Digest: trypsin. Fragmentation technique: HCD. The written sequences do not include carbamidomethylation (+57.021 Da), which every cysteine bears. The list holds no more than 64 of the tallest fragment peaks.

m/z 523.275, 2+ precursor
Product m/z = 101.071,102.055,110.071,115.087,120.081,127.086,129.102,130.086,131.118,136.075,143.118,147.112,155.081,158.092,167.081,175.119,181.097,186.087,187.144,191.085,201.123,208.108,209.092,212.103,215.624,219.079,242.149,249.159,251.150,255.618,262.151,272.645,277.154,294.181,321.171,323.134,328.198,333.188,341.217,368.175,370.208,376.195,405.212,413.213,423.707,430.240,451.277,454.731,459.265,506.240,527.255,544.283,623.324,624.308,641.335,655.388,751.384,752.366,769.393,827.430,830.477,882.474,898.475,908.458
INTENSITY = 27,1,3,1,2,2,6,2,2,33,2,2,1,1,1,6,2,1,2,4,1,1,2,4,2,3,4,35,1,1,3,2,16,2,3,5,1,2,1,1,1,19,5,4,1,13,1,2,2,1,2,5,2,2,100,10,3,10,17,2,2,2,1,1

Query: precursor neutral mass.
Neutral mass = 2 × (m/z − 1.00728) = 1044.535 Da.

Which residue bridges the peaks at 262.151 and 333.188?
Observed 71.037, residue mass 71.037, matched to alanine (A).

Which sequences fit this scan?
YLQPNPASR
Est. probability: 99%

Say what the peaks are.
101.07 (Q immonium), 136.08 (Y immonium), 158.09 (y1-NH3), 175.12 (y1), 212.10 (internal PN), 215.62 (y4++), 242.15 (internal LQ), 249.16 (a2), 262.15 (y2), 272.65 (y5++), 277.15 (b2), 321.17 (y6++), 333.19 (y3), 376.20 (y7-H2O++), 405.21 (b3), 413.21 (y4-NH3), 430.24 (y4), 527.26 (y5-NH3), 544.28 (y5), 623.32 (y6-H2O), 624.31 (y6-NH3), 641.34 (y6), 751.38 (y7-H2O), 752.37 (y7-NH3), 769.39 (y7), 882.47 (y8)

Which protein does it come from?
Endophilin-A2 (SH3GL1, Q99961), residues 57 to 65; number of other genes with the same peptide: 1.

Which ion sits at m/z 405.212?
The signal at m/z 405.212 is annotated b3: the first 3 residues (YLQ), charge 1+.